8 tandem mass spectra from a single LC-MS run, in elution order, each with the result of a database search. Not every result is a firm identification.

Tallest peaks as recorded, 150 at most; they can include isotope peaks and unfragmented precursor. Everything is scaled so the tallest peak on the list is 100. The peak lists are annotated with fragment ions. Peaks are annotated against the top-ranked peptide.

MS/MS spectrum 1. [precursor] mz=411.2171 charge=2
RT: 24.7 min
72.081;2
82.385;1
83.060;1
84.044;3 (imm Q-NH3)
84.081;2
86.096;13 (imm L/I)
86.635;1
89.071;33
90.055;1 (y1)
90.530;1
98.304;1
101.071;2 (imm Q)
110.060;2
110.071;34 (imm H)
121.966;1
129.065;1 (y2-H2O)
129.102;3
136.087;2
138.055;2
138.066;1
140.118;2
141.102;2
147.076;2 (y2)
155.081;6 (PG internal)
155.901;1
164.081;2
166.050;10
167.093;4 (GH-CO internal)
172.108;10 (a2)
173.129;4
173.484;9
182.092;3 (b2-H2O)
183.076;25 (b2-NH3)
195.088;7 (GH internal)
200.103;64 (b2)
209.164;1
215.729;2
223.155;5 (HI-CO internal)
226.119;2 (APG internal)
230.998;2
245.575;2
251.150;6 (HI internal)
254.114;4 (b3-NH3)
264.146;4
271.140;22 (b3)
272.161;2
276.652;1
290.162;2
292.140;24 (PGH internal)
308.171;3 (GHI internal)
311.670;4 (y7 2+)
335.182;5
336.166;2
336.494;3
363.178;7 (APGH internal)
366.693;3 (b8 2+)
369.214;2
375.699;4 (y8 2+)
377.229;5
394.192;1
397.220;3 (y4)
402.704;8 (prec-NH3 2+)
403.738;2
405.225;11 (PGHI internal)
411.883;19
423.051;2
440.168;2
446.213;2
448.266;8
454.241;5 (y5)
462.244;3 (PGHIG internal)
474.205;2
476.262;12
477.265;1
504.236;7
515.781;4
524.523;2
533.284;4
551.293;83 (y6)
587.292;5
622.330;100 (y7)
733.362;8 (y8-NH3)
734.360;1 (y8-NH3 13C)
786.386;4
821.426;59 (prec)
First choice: AQAPGHIGA (prob. 98%)

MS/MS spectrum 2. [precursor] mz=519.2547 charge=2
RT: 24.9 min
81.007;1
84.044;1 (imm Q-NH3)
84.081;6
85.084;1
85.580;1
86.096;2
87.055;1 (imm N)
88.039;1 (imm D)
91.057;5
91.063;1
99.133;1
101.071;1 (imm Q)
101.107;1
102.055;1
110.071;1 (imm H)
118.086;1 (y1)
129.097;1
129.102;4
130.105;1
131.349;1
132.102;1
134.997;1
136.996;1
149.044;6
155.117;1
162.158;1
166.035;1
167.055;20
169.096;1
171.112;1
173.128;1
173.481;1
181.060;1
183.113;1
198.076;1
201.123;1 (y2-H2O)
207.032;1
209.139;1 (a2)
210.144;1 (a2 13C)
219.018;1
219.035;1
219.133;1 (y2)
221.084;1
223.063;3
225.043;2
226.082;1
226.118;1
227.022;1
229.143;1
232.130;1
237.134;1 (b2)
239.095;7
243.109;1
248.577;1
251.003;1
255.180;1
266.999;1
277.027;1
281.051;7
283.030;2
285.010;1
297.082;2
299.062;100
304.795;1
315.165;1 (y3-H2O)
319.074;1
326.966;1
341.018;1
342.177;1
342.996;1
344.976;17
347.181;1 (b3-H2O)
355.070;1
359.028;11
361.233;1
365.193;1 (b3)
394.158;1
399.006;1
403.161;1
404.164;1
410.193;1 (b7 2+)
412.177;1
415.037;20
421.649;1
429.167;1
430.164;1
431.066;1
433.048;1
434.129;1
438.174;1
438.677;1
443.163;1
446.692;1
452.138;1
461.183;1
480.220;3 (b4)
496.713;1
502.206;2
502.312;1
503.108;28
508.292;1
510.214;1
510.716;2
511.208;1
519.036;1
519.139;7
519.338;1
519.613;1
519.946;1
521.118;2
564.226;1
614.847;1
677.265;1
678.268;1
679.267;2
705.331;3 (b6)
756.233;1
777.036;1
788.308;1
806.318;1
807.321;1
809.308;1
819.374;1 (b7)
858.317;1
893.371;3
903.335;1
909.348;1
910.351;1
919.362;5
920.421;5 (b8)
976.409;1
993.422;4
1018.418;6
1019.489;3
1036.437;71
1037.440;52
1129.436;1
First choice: HVQDPQNTV (prob. 85%) / none of these (prob. 15%)

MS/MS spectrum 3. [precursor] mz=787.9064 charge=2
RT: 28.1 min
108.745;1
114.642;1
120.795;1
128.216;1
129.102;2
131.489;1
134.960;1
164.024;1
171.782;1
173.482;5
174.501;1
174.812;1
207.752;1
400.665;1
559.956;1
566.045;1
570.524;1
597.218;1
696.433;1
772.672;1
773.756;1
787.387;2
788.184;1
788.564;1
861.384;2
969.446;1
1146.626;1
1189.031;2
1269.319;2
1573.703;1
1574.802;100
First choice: none found

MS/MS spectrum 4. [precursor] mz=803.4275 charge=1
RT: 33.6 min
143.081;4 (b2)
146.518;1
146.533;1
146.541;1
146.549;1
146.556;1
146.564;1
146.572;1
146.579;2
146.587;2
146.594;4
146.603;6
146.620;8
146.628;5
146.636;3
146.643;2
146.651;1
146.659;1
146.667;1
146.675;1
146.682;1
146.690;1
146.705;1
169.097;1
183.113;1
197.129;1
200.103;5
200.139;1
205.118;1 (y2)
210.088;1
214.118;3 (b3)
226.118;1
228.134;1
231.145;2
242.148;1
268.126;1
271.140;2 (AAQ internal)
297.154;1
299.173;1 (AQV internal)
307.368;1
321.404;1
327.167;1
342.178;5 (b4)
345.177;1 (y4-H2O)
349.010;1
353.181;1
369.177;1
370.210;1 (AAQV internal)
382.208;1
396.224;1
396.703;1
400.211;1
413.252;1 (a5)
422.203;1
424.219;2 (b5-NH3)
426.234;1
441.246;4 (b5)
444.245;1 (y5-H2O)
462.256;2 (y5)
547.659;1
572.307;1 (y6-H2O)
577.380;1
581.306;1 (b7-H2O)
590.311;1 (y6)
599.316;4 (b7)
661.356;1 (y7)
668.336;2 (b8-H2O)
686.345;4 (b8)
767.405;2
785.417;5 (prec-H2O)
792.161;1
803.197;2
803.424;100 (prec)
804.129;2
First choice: AAAQVGTSV (prob. 95%)

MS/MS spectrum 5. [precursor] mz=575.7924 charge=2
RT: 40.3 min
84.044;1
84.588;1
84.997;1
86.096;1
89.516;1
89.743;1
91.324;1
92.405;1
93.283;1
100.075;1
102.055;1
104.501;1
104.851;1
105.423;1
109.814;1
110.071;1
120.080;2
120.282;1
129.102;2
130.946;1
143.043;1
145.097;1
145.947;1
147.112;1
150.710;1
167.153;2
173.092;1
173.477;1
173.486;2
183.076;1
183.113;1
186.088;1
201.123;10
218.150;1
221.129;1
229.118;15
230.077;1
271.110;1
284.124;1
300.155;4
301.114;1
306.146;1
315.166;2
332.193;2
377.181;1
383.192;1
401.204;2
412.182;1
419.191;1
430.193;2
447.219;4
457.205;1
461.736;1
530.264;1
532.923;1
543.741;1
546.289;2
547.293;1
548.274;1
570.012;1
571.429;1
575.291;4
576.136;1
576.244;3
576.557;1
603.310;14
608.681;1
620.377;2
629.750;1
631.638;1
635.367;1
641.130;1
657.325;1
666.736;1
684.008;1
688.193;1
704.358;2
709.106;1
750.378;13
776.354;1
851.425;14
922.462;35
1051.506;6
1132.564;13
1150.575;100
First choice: no reliable match

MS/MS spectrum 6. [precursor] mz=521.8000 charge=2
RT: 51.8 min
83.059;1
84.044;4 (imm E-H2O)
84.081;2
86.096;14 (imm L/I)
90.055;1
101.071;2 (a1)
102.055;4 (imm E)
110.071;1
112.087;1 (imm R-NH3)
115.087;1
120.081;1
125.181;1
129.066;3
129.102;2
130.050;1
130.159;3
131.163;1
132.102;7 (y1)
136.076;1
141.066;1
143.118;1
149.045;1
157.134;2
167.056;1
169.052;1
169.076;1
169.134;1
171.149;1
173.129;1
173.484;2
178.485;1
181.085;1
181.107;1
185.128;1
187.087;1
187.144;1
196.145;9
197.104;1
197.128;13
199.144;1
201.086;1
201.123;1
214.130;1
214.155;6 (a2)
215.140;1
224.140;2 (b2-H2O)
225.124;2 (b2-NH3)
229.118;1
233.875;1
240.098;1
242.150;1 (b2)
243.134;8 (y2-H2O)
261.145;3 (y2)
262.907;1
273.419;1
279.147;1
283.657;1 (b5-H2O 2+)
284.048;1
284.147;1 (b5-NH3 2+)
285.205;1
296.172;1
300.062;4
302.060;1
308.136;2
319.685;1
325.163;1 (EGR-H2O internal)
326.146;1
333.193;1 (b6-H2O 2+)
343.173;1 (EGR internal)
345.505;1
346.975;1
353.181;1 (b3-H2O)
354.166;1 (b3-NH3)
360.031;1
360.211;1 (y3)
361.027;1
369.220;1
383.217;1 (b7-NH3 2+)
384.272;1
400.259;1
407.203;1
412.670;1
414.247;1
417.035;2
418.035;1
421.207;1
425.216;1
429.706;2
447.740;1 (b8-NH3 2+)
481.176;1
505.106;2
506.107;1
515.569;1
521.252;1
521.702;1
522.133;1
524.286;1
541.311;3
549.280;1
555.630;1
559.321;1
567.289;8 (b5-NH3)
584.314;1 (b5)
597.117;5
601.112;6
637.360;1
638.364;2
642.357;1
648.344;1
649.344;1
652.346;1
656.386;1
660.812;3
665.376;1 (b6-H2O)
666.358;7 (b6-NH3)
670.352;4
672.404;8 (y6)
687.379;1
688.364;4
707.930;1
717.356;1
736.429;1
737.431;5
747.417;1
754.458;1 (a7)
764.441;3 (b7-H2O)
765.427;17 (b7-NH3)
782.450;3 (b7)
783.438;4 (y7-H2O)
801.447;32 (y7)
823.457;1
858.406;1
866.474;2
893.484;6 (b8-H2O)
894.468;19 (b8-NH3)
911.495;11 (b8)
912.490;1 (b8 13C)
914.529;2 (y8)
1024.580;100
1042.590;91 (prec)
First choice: QIEGRVVEI (prob. 95%)

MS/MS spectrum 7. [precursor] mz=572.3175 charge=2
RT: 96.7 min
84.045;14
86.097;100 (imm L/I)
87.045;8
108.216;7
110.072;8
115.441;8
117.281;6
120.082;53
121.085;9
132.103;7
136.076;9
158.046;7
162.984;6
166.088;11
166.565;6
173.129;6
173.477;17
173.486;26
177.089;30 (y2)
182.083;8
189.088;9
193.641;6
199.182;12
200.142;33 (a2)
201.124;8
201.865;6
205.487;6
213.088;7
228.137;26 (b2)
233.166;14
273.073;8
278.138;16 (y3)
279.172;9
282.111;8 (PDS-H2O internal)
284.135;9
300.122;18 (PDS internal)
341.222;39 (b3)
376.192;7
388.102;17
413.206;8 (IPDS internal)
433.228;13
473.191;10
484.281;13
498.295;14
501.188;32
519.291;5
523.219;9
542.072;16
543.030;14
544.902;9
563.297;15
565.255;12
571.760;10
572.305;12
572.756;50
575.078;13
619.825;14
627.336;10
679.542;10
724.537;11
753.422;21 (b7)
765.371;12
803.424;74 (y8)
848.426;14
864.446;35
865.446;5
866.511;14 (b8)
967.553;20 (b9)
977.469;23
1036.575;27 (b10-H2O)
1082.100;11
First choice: NLIPDSLLTSA (prob. 90%)

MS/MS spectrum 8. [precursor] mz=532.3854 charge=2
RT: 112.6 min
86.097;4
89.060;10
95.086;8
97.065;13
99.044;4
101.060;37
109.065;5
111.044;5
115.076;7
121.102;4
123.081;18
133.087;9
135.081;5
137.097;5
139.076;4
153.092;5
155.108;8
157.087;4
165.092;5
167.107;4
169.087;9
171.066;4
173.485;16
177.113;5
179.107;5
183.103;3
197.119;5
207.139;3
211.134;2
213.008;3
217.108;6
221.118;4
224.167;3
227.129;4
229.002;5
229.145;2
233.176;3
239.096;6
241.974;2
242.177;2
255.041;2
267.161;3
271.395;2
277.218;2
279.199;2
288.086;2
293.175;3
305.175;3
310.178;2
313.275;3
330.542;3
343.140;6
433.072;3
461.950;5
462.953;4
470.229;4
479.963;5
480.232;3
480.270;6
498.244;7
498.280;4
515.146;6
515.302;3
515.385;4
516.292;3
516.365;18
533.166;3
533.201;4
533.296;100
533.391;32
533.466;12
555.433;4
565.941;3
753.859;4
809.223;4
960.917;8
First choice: unidentified

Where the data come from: This sample is of Homo sapiens origin. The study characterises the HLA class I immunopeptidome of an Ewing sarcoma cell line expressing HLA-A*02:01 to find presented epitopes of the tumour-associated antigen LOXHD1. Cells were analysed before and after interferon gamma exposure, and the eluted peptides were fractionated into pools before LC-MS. Sample conditions: run type: fraction series; strain: SK-N-MC expressing HLA-A*02:01; material: cells; health: Ewing sarcoma; treatment: untreated; extract: HLA class I peptides (bb7.2 immunoprecipitation); fraction: 9. Digestion protocol: none (no protease). Note that the instrument was Orbitrap Fusion.